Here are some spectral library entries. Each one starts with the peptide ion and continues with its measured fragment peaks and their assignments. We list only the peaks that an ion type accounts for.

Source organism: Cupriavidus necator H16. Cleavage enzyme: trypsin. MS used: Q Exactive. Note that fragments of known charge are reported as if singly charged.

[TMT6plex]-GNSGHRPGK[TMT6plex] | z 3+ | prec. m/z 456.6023
110.072[654] [imm(H)]
112.088[140] [imm(R-NH3)]
230.172[578] [cleaved tag]
287.195[59] [b1]
376.278[366] [y1]
433.300[58] [y2]
488.270[58] [b3]
530.353[349] [y3]
545.291[149] [b4]
821.427[121] [b6-NH3]
838.452[77] [b6]
1367.799[999] [precursor]
Match confidence: near certain

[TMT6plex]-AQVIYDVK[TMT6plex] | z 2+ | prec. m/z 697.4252
101.072[59] [imm(Q)]
136.076[210] [imm(Y)]
230.171[999] [cleaved tag]
273.213[121] [a1]
301.208[146] [b1]
376.277[331] [y1]
401.274[40] [a2]
429.268[246] [b2]
475.346[210] [y2]
500.341[49] [a3]
528.335[135] [b3]
590.374[52] [y3]
753.435[70] [y4]
804.483[48] [b5]
866.522[70] [y5]
919.514[130] [b6]
1393.846[989] [precursor]
Match confidence: near certain